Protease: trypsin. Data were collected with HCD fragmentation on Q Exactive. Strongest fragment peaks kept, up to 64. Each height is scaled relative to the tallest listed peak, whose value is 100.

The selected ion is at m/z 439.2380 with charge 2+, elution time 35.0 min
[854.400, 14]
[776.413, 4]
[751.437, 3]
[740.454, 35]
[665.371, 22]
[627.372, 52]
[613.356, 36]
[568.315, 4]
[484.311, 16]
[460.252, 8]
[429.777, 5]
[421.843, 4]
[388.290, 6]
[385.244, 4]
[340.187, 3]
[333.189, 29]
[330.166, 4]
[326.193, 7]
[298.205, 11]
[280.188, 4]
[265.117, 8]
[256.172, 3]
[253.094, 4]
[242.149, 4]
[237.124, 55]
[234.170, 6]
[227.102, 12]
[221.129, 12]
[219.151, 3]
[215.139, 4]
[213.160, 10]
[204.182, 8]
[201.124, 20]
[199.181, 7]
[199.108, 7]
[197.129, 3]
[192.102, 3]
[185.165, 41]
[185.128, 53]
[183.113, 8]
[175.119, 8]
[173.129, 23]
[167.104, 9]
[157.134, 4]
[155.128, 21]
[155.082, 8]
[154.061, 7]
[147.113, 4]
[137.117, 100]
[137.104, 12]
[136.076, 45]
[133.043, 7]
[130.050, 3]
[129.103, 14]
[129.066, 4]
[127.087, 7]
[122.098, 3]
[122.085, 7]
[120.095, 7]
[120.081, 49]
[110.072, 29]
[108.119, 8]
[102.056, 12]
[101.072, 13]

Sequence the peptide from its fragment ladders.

The 2+ precursor ion, m/z 439.2380, has neutral mass 876.461 Da.

The y series is read from the C-terminus and starts from water plus a proton (19.018):
y1 185.128: +166.110 = R(+10.01)
y3 385.244: +200.116 = a mass that would fit L/I + S, or T + V
y4 484.311: +99.067 = V
y5 613.356: +129.045 = E
y6 776.413: +163.057 = Y
Delta (MH+ - last y): 101.06 = T

From these steps alone: TYEV{200.116}R(+10).

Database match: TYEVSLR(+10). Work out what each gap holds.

- SL: calculated 200.116, observed 200.116
Calculated mass 876.458 Da; observed 876.461 Da.

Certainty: firm
Peak identities: immonium E = 102.056 | immonium Y = 136.076 | y(1) = 185.128 | a(2) = 237.124 | b(2) = 265.117 | y(3) = 385.244 | y(4) = 484.311 | y(5) = 613.356 | y(6) = 776.413